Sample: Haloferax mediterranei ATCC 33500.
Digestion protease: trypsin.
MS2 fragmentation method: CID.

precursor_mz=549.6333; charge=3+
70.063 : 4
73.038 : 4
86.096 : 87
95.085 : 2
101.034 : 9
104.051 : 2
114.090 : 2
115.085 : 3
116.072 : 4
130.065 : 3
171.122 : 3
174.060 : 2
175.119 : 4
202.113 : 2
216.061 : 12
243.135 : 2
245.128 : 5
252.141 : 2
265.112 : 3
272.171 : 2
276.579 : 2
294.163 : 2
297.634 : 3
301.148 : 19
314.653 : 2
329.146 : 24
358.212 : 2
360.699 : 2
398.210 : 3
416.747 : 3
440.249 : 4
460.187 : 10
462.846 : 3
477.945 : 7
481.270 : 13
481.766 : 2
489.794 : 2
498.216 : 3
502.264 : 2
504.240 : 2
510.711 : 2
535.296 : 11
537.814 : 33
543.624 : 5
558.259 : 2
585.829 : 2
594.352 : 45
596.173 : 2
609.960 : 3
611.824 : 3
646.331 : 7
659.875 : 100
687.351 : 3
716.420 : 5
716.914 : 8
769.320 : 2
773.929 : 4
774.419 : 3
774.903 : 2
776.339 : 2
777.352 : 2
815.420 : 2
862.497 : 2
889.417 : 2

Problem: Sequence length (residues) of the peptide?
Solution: Length: 14 residues.

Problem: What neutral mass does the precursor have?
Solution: Multiplying (m/z − 1.00728) by 3 gives a neutral mass of 1645.878 Da.

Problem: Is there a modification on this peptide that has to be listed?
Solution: Yes. Modification list: carbamylation on the N-terminus.

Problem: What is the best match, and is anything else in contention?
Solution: [Carbamyl]-GDIMLLEIHRPGPR (prob. 0.85)

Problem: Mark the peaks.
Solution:
  70.063 Imm-P
  86.096 Imm-L/I
  101.034 b1
  104.051 Imm-M
  175.119 y1
  216.061 b2
  243.135 internal LE
  272.171 y2
  301.148 a3
  329.146 b3
  416.747 y7^2
  440.249 y11^3
  460.187 b4
  477.945 y12^3
  481.270 y8^2
  537.814 y9^2
  543.624 precursor-H2O^3
  594.352 y10^2
  659.875 y11^2
  716.420 y12^2
  773.929 y13^2